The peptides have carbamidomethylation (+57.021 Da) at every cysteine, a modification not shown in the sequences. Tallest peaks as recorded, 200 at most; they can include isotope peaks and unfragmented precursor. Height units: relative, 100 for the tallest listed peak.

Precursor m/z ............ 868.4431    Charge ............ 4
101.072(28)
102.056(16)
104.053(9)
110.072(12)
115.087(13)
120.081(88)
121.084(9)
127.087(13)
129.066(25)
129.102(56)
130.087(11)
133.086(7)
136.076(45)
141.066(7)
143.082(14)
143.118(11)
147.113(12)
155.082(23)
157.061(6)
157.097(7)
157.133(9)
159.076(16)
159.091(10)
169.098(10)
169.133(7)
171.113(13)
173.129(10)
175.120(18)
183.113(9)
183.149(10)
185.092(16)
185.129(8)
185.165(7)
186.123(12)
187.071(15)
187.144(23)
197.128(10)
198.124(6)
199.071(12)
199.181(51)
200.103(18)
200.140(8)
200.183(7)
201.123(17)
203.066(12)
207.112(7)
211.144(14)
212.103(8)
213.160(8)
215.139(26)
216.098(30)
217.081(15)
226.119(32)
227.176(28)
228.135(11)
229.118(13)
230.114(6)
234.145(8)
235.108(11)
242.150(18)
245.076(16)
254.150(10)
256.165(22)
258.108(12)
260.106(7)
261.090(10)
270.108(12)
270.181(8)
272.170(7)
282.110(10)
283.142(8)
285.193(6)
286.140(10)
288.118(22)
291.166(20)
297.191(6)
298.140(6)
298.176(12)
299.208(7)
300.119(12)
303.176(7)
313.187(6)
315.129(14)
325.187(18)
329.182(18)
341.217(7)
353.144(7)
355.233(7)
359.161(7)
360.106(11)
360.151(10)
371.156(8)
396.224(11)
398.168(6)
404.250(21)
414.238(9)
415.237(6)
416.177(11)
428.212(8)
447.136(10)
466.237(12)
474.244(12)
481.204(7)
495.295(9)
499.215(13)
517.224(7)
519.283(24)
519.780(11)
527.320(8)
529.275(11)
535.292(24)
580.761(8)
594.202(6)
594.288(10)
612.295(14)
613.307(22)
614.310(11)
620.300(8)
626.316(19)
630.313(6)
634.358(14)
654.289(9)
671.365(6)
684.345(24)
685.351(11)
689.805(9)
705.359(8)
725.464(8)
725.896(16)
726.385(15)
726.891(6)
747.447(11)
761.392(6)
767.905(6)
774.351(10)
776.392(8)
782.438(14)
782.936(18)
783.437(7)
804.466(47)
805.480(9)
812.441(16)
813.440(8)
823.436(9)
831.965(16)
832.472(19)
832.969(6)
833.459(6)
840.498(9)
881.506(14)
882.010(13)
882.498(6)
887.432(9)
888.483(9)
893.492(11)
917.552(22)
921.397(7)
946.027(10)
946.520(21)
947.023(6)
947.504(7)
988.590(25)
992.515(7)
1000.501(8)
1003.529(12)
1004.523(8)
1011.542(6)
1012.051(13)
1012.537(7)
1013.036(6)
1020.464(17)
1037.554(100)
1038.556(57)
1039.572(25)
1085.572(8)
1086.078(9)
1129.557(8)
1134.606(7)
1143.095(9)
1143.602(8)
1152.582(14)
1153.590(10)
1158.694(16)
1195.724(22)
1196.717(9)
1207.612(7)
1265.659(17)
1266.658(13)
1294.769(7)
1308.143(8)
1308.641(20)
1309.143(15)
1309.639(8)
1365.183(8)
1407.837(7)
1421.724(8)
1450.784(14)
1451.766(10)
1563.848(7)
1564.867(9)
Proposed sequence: GAADTTIILSDEDFMEVVLGKLDPQKAFFSGR (0.99)
Elemental formula: C155H244N38O50S | Theoretical neutral mass: 3469.7439 Da | Precursor mass error: -0.2 ppm | Neutral mass: 3469.743 Da | Residues whose order the peaks leave open: G1-A2, S10-F14, G20-K21, P24-Q25, F29-G31
Fragment annotation: y1 (175.120); y4 (466.237); y5 (613.307); y6 (684.345); y7 (812.441); y9 (1037.554); y9^2 (519.283); y10 (1152.582); y11 (1265.659); y13 (1450.784); y13^2 (725.896); y14 (1563.848); y14^2 (782.438); y15^2 (831.965); y16^2 (881.506); y17^2 (946.027); y18^2 (1011.542); y23^2 (1308.143); b2 (129.066); b3 (200.103); b4 (315.129); b5 (416.177); b6 (517.224); b7 (630.313); b5-18 (398.168); b6-18 (499.215); b7-18 (612.295); a2 (101.072); internal AAD (258.108); internal ADT-18 (270.108); internal VLG (270.181); internal ADT (288.118); internal LGK (299.208); internal DED (360.106); internal GKLD (414.238); internal SDED (447.136); immonium E (102.056); immonium M (104.053); immonium F (120.081); immonium F iso1 (121.084); y9^2 iso1 (519.780); y5 iso1 (614.310); y6 iso1 (685.351); y14^2 iso1 (782.936); y14^2 iso2 (783.437); y7 iso1 (813.440); y15^2 iso1 (832.472); y15^2 iso2 (832.969); y16^2 iso1 (882.010); y18^2 iso1 (1012.051); y9 iso1 (1038.556); y10 iso1 (1153.590); y11 iso1 (1266.658); y23^2 iso1 (1308.641); y23^2 iso2 (1309.143); y23^2 iso3 (1309.639)

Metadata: The biological material was derived from Homo sapiens. Experimental condition: material: peripheral blood mononuclear cells; treatment: untreated control; extract: nuclear proteins; method: Q Exactive LC-MS/MS. Protein digestion was performed with trypsin. Precursor fragmentation: HCD.